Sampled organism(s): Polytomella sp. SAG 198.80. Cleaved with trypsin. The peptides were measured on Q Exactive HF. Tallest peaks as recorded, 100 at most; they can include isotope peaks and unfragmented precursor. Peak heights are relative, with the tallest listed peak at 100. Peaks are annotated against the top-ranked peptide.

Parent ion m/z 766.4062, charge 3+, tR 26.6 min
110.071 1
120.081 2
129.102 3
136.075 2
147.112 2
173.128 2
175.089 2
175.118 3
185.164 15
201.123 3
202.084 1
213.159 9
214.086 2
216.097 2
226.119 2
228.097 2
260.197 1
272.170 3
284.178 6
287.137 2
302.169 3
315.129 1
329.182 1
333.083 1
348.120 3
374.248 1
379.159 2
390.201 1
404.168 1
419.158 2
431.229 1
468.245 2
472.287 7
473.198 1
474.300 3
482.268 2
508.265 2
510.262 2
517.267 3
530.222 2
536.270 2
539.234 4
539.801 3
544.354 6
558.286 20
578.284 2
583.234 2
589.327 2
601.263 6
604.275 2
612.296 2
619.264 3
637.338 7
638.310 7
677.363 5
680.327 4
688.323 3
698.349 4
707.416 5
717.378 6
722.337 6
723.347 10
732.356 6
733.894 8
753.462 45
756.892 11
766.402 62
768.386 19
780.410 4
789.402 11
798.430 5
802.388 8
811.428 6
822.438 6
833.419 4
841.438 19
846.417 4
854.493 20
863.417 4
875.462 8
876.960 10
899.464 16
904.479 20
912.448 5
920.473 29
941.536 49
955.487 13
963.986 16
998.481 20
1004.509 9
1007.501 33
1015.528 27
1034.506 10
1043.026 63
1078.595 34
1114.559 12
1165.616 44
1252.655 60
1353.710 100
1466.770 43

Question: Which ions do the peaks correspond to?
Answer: y1 +R (175.12), y2 +P (272.17), y4 +SL (472.29), y7 +PAL (753.46), y8 +T (854.49), y9 +S (941.54), y10 +H (1078.60), y10^2 (539.80), y11 +S (1165.62), y12 +S (1252.66), y13 +T (1353.71), y13^2 (677.36), y14 +L (1466.77), y14^2 (733.89), y16^2 +SQ (841.44), y17^2 +A (876.96), y18^2 +S (920.47), y19^2 +S (963.99), y20^2 +S (1007.50), y21^2 +A (1043.03), b2 +LV (213.16), y5-H2O^2 (284.18), y15-NH3^2 (789.40), y19-NH3^2 (955.49), y21-NH3^2 (1034.51), b12-H2O (1114.56), b19-H2O^2 (904.48), b21-H2O^2 (1004.51), a2 (185.16), p^3 (766.40), internal-LS-CO (173.13), internal-LS (201.12), internal-SQ (216.10), internal-LTS (302.17), internal-SQL (329.18), imm. H (110.07)

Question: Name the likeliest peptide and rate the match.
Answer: LVASSSASQLTSSHSTPALSLPR
ID confidence: secure

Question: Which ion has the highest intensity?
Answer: What appears at m/z 1353.710 is y13, namely the last 13 residues (TSSHSTPALSLPR), charge 1+.